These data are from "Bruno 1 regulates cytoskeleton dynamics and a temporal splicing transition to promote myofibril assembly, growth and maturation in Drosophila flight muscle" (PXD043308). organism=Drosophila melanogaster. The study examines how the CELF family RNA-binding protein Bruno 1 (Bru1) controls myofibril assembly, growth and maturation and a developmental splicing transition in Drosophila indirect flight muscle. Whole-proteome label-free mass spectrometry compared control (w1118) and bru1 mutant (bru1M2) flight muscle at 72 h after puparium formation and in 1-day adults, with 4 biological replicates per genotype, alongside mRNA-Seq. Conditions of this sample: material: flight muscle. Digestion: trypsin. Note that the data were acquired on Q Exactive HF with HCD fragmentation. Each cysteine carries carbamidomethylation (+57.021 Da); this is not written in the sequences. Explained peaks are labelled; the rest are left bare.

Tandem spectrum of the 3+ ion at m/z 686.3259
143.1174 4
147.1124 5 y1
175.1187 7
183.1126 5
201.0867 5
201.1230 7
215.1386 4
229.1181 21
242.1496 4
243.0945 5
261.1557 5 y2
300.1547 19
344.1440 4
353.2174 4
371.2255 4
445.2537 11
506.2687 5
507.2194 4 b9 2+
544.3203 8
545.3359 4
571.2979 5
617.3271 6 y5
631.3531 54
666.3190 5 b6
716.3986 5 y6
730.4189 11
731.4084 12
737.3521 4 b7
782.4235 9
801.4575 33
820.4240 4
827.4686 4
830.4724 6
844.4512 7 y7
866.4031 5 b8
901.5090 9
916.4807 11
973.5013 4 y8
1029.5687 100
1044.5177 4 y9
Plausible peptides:
1. KHN(+0.98)DAVAEM(+15.99)AEQVDQLNK: 80%
Observed mass: 2055.956 Da